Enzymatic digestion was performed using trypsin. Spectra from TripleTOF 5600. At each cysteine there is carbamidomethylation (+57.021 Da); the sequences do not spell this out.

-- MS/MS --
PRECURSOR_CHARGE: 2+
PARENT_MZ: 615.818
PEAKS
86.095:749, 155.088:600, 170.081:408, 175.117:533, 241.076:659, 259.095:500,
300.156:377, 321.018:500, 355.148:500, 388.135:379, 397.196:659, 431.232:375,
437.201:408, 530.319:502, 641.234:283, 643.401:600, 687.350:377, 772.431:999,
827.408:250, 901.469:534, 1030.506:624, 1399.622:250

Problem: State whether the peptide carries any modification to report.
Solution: None.

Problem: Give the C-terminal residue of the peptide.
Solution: R = arginine.

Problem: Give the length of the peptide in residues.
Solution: Length: 10 residues.

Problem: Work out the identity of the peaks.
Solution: y_1 +R (175.12), y_3 +QQ (431.23), y_6 +ELV (772.43), y_7 +E (901.47), y_8 +E (1030.51), immonium L/I (86.10)

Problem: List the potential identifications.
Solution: {"LSEEELVQQR": "confident, 99%"}

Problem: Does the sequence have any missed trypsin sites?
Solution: Zero missed sites.